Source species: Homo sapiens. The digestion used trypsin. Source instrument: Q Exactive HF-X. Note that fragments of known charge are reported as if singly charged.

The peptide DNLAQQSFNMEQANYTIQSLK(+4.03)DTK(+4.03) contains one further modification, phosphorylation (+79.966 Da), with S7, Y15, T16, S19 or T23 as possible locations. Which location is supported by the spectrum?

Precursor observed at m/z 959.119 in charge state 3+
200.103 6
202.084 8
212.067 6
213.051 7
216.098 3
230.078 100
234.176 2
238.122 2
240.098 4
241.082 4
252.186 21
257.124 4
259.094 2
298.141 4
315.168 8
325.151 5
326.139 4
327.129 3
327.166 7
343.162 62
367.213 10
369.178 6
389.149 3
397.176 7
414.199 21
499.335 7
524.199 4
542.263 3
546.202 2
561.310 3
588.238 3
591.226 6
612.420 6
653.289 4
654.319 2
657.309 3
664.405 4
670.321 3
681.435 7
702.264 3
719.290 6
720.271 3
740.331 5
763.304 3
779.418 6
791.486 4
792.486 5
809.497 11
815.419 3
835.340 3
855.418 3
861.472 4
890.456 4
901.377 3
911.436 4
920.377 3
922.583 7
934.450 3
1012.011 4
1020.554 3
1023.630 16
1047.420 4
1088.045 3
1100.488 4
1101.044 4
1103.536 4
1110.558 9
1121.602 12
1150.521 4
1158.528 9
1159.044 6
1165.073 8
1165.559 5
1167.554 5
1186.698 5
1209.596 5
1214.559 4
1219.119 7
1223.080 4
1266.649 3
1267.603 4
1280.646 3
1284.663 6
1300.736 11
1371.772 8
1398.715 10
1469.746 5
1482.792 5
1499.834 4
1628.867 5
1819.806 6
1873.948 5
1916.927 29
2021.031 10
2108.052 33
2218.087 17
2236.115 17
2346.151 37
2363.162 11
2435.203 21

Agreement with y6 at 779.418 and y8 at 1020.554 is found for S19 but not for T16. Ion(s) y6 at 779.418, y8 at 1020.554 and y9 at 1121.602: match for S19, no match for Y15. Compatible with y2 at 252.186, y3 at 367.213 and y4 at 499.335: S19. Not compatible: T23. The modification is placed on S19, which gives DNLAQQSFNMEQANYTIQS(+79.97)LK(+4.03)DTK(+4.03).

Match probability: 99%
Annotation:
230.078  b2
343.162  b3
2108.052  y18-H3PO4
414.199  b4
252.186  y2
2435.203  y21-H3PO4
2236.115  y19-H3PO4
1023.630  y9-H3PO4
1121.602  y9
809.497  y7-H3PO4
1300.736  y11-H3PO4
2021.031  y17-H3PO4
1398.715  y11
367.213  y3
202.084  a2
1371.772  y12-H3PO4
315.168  a3
499.335  y4
922.583  y8-H3PO4
213.051  b2-NH3
397.176  b4-NH3
681.435  y6-H3PO4
612.420  y5
200.103  internal AQ
1284.663  y10
779.418  y6
1159.044  y19-NH3^2
212.067  b2-H2O
1873.948  y16-H3PO4
1186.698  y10-H3PO4
1167.554  y19^2
325.151  b3-H2O
1469.746  y12
1628.867  y14-H3PO4
740.331  b7-NH3
653.289  b6-NH3
326.139  b3-NH3
257.124  internal QQ
1103.536  y18^2
1499.834  y13-H3PO4
890.456  y7-NH3
1223.080  y20-NH3^2
1020.554  y8
670.321  b6
855.418  y14-NH3^2
561.310  y9^2
1266.649  y10-H2O
389.149  internal MEQ
542.263  b5
216.098  internal QS
234.176  y2-H2O